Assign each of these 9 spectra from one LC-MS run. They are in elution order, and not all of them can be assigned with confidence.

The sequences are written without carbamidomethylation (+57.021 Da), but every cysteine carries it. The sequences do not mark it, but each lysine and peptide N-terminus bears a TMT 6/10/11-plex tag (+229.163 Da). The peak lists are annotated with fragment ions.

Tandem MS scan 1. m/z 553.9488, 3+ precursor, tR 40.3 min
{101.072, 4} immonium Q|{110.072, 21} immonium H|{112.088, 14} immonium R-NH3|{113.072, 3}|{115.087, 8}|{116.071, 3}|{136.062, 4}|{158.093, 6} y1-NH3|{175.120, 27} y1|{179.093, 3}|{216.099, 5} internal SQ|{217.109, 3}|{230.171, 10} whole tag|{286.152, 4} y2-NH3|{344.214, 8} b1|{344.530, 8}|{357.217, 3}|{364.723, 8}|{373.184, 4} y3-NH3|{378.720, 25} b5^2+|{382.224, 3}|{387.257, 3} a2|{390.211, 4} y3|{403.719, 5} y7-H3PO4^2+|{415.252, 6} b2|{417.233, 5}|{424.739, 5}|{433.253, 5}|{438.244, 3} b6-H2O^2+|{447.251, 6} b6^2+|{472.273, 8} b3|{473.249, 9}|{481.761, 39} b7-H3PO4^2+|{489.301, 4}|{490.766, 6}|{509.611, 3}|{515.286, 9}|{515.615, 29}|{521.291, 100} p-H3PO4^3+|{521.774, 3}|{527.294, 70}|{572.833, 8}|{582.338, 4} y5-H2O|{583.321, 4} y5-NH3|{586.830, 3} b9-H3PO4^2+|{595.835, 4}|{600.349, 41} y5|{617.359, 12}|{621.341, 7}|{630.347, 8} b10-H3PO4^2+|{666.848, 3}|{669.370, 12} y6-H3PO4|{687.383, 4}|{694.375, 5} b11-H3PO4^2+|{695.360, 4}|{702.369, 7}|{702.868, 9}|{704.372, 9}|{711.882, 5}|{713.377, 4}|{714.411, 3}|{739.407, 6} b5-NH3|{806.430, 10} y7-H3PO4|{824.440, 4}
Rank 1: NAGQRHS(ph)PLSQR
Conf.: near certain
Could also be: -
Modifications: phosphorylation on S7
Molecular formula: C62[13C]4H112N24[15N]O23P
Share of listed intensity explained: 59%
Bond coverage: 8 of 11
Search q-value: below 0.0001
Taxon: Mus musculus
Observed mass: 1658.825 Da
Residues the ladder does not order: Q4-R5, P8-L9, S10-Q11

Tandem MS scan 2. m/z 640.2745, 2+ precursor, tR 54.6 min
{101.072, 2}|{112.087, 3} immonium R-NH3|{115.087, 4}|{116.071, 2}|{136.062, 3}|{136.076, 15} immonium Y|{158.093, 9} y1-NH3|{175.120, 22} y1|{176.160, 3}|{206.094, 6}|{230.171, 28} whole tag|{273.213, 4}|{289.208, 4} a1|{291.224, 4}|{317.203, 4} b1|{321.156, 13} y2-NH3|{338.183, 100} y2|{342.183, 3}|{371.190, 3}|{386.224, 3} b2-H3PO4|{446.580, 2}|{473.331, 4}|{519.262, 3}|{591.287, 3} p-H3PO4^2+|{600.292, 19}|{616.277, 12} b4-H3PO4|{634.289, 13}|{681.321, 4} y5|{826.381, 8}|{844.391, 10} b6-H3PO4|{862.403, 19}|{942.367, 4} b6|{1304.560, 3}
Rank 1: SS(ph)DDIDYR
Conf.: very likely
Could also be: -
Modifications: phosphorylation on S2
Molecular formula: C47[13C]4H80N12[15N]O23P
Share of listed intensity explained: 69%
Bond coverage: 4 of 7
Taxon: Mus musculus
Observed mass: 1278.534 Da
Residues the ladder does not order: S2-D3, D4-D6

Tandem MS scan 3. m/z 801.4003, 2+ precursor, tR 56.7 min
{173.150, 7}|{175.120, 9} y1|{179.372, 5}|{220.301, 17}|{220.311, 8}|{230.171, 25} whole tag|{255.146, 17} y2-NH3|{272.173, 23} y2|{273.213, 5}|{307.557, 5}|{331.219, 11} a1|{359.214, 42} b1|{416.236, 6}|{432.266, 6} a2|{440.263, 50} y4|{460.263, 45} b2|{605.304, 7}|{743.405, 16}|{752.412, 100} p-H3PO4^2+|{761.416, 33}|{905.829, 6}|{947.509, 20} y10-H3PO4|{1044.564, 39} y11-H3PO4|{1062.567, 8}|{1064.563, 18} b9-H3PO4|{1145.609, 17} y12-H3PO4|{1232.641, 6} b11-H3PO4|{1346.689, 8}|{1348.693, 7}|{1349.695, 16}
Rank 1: ETPPGGNLS(ph)PAPR
Conf.: near certain
Could also be: -
Modifications: phosphorylation on S9
Molecular formula: C63[13C]4H110N18[15N]O24P
Share of listed intensity explained: 73%
Bond coverage: 5 of 12
Taxon: Mus musculus
Observed mass: 1600.786 Da
Residues the ladder does not order: P3-S9, P10-A11

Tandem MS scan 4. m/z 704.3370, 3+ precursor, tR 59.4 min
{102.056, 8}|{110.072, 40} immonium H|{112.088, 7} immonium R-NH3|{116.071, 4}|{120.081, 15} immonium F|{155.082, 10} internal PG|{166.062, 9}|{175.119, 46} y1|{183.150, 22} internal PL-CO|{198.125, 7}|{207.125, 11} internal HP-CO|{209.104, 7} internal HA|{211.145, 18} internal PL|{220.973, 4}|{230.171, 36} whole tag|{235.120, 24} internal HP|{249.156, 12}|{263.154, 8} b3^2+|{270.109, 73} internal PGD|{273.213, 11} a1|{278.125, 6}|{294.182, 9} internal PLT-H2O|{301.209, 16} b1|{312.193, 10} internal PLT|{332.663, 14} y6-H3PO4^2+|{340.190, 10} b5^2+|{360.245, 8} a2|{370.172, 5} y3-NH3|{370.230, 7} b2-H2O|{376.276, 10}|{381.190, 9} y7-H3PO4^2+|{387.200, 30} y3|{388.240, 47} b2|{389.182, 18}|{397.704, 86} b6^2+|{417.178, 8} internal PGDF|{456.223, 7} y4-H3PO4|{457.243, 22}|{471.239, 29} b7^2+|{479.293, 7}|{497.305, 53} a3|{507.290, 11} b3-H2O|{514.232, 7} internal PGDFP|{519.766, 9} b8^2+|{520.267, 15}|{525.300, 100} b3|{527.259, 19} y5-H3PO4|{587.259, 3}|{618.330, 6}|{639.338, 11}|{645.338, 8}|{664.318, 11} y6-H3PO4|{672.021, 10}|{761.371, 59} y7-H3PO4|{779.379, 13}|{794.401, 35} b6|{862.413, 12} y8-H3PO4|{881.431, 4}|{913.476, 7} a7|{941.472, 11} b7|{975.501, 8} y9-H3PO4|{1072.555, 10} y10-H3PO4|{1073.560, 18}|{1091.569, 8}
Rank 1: ASHPGDFPLTPHAS(ph)PDR
Conf.: near certain
Could also be: -
Modifications: phosphorylation on S14
Molecular formula: C87[13C]4H137N25[15N]O30P
Share of listed intensity explained: 83%
Bond coverage: 9 of 16
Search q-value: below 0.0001
Taxon: Mus musculus
Observed mass: 2109.989 Da
Residues the ladder does not order: P4-G5, L9-S14, P15-D16

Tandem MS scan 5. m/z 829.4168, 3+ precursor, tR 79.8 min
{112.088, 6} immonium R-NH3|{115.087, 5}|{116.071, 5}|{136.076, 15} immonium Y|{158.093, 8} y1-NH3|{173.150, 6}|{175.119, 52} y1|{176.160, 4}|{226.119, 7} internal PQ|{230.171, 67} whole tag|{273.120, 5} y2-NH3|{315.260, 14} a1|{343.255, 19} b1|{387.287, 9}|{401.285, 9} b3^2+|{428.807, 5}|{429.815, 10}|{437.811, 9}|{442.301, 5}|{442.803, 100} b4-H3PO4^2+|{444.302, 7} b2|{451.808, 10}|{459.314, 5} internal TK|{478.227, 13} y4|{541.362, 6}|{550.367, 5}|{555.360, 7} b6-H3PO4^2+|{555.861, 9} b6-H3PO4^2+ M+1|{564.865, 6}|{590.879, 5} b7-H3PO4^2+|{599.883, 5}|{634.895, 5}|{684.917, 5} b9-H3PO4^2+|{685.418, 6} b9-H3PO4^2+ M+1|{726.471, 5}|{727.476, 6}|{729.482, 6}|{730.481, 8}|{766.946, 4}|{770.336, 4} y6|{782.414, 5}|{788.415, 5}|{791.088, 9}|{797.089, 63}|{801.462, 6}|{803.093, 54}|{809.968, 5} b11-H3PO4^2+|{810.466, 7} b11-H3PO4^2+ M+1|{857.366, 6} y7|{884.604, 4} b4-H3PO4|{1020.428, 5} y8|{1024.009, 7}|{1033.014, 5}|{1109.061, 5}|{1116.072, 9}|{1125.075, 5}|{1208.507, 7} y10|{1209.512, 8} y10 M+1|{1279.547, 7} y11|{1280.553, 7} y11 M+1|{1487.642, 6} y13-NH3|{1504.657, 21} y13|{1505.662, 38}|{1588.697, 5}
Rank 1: ITKT(ph)PQASTYSYETSDR
Conf.: near certain
Could also be: -
Modifications: phosphorylation on T4
Molecular formula: C99[13C]8H171N24[15N]2O39P
Share of listed intensity explained: 57%
Bond coverage: 11 of 16
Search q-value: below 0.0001
Taxon: Mus musculus
Observed mass: 2485.229 Da
Residues the ladder does not order: P5-Q6, S8-T9, Y12-E13, T14-D16

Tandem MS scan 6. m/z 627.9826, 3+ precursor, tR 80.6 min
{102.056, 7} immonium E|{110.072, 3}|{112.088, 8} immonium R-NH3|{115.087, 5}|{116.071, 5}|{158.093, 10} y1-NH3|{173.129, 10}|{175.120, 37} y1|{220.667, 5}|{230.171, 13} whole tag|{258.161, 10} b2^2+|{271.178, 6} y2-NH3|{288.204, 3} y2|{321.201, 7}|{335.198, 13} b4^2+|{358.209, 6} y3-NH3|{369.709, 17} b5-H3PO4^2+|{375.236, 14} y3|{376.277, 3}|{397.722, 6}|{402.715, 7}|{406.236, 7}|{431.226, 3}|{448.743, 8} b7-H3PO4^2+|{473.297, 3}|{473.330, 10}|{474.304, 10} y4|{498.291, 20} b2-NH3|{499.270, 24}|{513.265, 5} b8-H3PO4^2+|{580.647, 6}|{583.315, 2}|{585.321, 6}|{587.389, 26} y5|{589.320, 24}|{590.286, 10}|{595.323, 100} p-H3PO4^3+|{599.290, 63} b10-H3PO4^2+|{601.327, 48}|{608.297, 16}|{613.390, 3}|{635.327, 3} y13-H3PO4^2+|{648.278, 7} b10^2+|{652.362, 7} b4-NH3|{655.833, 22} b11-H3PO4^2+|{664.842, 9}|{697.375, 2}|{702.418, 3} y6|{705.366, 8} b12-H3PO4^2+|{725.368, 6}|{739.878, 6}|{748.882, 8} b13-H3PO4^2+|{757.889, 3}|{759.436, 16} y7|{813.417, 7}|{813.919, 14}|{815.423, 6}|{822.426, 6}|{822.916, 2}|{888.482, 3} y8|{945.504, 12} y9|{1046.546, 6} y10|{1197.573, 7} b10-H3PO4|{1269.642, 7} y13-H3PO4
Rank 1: ERPGS(ph)TGEGDLVSLR
Conf.: near certain
Could also be: -
Modifications: phosphorylation on S5
Molecular formula: C72[13C]4H130N22[15N]O30P
Share of listed intensity explained: 64%
Bond coverage: 12 of 14
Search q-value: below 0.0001
Taxon: Mus musculus
Observed mass: 1880.926 Da
Residues the ladder does not order: E1-R2, P3-G4

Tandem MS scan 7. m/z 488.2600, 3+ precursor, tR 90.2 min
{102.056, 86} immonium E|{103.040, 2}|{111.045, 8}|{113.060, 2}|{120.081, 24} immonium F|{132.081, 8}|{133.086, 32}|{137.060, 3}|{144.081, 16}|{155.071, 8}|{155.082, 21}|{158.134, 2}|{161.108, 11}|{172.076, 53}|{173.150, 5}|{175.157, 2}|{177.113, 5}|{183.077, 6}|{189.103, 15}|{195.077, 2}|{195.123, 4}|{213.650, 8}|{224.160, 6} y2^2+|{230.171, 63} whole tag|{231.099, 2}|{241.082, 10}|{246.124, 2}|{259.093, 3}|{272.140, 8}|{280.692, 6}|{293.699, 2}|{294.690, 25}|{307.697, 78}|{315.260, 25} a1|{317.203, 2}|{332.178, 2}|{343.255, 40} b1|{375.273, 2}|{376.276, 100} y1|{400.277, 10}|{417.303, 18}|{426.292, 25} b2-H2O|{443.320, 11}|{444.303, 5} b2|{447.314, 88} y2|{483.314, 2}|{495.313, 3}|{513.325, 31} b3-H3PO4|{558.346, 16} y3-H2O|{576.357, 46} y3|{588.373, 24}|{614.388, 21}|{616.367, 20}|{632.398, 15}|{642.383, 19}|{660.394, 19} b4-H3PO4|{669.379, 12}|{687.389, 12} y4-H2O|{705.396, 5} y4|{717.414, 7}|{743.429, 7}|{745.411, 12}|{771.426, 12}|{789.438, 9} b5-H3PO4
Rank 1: ITS(ph)FEEAK
Conf.: very likely
Could also be: IT(ph)SFEEAK - long shot
The doubt is over which residue is modified.
Modifications: phosphorylation on S3
Molecular formula: C57[13C]8H106N11[15N]2O22P
Share of listed intensity explained: 52%
Bond coverage: 6 of 7
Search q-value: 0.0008
Taxon: Mus musculus
Observed mass: 1461.758 Da
Residues the ladder does not order: S3-F4

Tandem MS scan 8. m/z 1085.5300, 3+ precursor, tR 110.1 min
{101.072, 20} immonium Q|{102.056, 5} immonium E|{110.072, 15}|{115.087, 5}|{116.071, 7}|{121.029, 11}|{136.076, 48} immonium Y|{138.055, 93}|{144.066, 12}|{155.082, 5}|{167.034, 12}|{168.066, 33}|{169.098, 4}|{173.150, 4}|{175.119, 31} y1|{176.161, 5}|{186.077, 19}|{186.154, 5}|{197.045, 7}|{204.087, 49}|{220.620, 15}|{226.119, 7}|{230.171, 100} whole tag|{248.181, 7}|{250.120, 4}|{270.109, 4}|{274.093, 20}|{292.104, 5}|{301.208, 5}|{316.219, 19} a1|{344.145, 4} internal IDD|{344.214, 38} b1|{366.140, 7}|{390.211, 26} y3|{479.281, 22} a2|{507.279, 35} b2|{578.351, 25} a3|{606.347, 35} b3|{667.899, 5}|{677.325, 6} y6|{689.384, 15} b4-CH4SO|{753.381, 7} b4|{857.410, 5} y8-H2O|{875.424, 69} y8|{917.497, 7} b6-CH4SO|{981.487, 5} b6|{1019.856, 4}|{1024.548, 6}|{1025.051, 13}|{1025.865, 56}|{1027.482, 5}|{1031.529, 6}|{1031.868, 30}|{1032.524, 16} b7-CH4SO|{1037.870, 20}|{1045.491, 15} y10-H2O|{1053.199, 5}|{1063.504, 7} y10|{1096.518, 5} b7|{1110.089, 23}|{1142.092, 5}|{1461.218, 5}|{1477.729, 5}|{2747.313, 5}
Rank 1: NYVM(ox)IDDIS(ph)ELTKDSTPTASESQR
Conf.: toss-up
Could also be: NYVM(ox)IDDISELTKDST(ph)PTASESQR - long shot; NYVM(ox)IDDISELT(ph)KDSTPTASESQR - long shot; NYVM(ox)IDDISELTKDS(ph)TPTASESQR - long shot
The doubt is over which residue is modified.
Taxon: Mus musculus
Observed mass: 3253.568 Da

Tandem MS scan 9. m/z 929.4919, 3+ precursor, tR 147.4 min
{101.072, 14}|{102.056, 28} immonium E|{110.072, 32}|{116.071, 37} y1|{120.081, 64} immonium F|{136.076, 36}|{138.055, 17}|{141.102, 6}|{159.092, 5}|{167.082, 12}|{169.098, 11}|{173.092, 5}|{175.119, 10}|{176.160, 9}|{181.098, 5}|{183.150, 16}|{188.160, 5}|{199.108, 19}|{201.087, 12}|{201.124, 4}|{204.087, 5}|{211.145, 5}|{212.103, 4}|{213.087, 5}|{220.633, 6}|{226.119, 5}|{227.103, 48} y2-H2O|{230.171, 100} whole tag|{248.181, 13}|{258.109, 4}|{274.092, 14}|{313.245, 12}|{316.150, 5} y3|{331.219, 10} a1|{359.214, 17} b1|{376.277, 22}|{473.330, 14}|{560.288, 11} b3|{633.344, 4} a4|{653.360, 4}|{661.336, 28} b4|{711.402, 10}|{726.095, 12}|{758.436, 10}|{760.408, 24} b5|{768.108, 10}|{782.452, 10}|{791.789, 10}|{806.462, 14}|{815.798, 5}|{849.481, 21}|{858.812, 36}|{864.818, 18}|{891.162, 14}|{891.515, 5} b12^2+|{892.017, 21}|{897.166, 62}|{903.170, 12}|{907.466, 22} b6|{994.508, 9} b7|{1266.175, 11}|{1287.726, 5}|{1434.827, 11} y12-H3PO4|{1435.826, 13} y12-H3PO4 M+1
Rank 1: ESNTVFSFLGLKPRPAS(ph)TAEP
Conf.: toss-up
Could also be: ESNTVFSFLGLKPRPAST(ph)AEP - long shot; ESNTVFS(ph)FLGLKPRPASTAEP - long shot
The doubt is over which residue is modified.
Taxon: Mus musculus
Observed mass: 2785.454 Da

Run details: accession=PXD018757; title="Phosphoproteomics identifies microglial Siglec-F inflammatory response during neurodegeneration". In terms of species, the sample is from Mus musculus. Sample conditions: method: TMT labelled, phosphopeptide enrichment, LC-MS/MS. Protease used: trypsin. The experiment used HCD for fragmentation.